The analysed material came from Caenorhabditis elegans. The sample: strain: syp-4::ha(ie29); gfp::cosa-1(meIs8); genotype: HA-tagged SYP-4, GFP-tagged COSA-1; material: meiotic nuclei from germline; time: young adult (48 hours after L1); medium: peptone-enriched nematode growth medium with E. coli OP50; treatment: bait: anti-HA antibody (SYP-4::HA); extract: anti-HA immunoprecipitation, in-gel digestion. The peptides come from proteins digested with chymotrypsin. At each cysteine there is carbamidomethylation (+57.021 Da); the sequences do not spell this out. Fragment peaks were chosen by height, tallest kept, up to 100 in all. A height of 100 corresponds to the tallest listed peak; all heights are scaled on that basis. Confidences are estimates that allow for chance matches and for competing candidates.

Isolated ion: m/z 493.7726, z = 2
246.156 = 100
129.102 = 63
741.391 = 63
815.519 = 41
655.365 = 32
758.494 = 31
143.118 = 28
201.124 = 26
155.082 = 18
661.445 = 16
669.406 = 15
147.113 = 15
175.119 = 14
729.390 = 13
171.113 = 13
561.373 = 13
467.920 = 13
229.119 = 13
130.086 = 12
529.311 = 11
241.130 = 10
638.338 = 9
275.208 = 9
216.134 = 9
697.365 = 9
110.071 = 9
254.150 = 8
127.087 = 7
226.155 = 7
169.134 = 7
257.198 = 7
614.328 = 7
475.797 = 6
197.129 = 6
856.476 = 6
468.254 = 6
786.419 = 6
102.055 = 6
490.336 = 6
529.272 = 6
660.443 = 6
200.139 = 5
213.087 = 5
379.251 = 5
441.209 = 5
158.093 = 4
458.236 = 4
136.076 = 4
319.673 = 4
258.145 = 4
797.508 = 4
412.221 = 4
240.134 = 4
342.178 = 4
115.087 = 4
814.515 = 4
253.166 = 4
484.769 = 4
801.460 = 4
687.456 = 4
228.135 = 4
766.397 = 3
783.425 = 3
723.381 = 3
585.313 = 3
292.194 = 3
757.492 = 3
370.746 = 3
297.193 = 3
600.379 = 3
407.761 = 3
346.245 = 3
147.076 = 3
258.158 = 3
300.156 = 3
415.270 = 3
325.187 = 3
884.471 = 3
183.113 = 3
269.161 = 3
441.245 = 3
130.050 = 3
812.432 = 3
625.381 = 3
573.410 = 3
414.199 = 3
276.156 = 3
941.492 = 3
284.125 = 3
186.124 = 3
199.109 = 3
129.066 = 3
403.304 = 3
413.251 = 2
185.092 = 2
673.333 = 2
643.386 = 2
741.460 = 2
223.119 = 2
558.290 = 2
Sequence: TRTVAPDAR, 0.99
PTMs: none | Monoisotopic mass: 985.5305 Da | Precursor error: +0.2 ppm | Matched intensity: 28% | Backbone bonds with an ion: 5 of 8 | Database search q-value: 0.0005 | Protein: Vitellogenin-6 (vit-6, P18948) | Specificity: one end was not made by the enzyme | Residues the ladder does not order: T1-R2, T3-V4, P6-D7
Peak annotations:
m/z 158.09: y1-NH3
m/z 175.12: y1
m/z 241.13: b2-NH3
m/z 246.16: y2
m/z 258.16: b2
m/z 284.13: internal-APD
m/z 342.18: b3-NH3
m/z 441.21: y4-NH3
m/z 441.25: b4-NH3
m/z 458.24: y4
m/z 484.77: precursor-H2O 2+
m/z 529.27: y5
m/z 529.31: b5
m/z 723.38: b7-H2O
m/z 729.39: y7
m/z 741.39: b7
m/z 812.43: b8